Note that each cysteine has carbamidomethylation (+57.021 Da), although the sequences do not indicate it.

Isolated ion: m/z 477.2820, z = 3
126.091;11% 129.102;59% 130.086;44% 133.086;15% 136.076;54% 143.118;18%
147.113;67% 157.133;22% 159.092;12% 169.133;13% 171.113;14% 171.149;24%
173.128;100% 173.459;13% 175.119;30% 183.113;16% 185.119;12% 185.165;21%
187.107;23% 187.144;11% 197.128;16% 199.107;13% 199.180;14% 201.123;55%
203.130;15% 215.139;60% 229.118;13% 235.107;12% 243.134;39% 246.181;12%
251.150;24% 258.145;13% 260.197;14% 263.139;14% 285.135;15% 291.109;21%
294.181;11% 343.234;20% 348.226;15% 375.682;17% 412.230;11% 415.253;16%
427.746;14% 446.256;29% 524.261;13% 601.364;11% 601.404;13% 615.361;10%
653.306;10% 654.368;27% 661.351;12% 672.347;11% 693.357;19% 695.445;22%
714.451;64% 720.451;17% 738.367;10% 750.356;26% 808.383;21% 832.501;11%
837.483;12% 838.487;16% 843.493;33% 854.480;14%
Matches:
#1 TVLHFHPAIAPVK | 50%
#2 TVLHFHPALAPVK | 50%
I/L variants: identical fragment masses.
Observed mass: 1428.824 Da
Peak assignments under the best match:
129.102,y1-H2O
130.086,y1-NH3
147.113,y1
173.128,a2
183.113,b2-H2O
201.123,b2
246.181,y2
343.234,y3
348.226,y7²⁺
615.361,y11²⁺
695.445,y7
832.501,y8

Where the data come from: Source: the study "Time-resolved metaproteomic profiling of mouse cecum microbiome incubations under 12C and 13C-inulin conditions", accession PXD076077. Digest: trypsin. The mass spectrometer used was Orbitrap Fusion, with HCD as the fragmentation method.